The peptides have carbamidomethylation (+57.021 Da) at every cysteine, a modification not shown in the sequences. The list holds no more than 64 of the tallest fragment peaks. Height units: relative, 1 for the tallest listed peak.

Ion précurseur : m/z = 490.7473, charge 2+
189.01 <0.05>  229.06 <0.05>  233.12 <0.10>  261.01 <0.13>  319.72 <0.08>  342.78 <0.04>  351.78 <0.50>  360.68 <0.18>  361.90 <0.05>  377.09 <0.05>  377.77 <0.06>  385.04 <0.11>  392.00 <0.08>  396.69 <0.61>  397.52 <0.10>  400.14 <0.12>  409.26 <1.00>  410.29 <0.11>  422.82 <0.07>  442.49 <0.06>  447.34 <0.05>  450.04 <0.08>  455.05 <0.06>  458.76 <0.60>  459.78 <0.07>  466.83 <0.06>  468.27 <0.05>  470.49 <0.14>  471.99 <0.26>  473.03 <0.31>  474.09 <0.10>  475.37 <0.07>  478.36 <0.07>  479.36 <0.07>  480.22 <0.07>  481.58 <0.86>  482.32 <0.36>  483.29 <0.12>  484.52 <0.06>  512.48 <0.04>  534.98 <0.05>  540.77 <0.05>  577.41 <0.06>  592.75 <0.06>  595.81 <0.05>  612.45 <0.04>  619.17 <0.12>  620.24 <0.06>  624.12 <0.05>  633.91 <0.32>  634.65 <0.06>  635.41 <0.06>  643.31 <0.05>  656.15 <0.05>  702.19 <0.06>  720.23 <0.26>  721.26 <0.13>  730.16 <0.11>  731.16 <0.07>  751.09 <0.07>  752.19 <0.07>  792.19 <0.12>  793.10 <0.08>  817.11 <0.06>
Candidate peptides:
1) YPTM[Oxidation]SPLR: good, 95%
Elemental formula: C43H69N11O13S | Theoretical neutral mass: 979.4797 Da | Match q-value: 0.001 | Precursor neutral mass: 979.480 Da
Peak annotations:
189.01 <0.05>[unknown]  229.06 <0.05>[unknown]  233.12 <0.10>[a_2]  261.01 <0.13>[b_2]  319.72 <0.08>[unknown]  342.78 <0.04>[unknown]  351.78 <0.50>[unknown]  360.68 <0.18>[y_6(2+)]  361.90 <0.05>[unknown]  377.09 <0.05>[unknown]  377.77 <0.06>[unknown]  385.04 <0.11>[y_3]  392.00 <0.08>[unknown]  396.69 <0.61>[unknown]  397.52 <0.10>[unknown]  400.14 <0.12>[y_7-H2O(2+)]  409.26 <1.00>[y_7(2+)]  410.29 <0.11>[unknown]  422.82 <0.07>[unknown]  442.49 <0.06>[unknown]  447.34 <0.05>[unknown]  450.04 <0.08>[unknown]  455.05 <0.06>[unknown]  458.76 <0.60>[unknown]  459.78 <0.07>[unknown]  466.83 <0.06>[unknown]  468.27 <0.05>[unknown]  470.49 <0.14>[unknown]  471.99 <0.26>[unknown]  473.03 <0.31>[unknown]  474.09 <0.10>[unknown]  475.37 <0.07>[unknown]  478.36 <0.07>[unknown]  479.36 <0.07>[unknown]  480.22 <0.07>[unknown]  481.58 <0.86>[p-H2O(2+)]  482.32 <0.36>[unknown]  483.29 <0.12>[unknown]  484.52 <0.06>[unknown]  512.48 <0.04>[unknown]  534.98 <0.05>[unknown]  540.77 <0.05>[unknown]  577.41 <0.06>[unknown]  592.75 <0.06>[unknown]  595.81 <0.05>[unknown]  612.45 <0.04>[unknown]  619.17 <0.12>[y_5]  620.24 <0.06>[y_5 M+1]  624.12 <0.05>[unknown]  633.91 <0.32>[unknown]  634.65 <0.06>[unknown]  635.41 <0.06>[unknown]  643.31 <0.05>[unknown]  656.15 <0.05>[unknown]  702.19 <0.06>[y_6-H2O]  720.23 <0.26>[y_6]  721.26 <0.13>[y_6 M+1]  730.16 <0.11>[unknown]  731.16 <0.07>[unknown]  751.09 <0.07>[unknown]  752.19 <0.07>[unknown]  792.19 <0.12>[unknown]  793.10 <0.08>[unknown]  817.11 <0.06>[unknown]

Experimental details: Protease: trypsin. The fragmentation method was CID. Fragment m/z values are accurate only to about 0.5.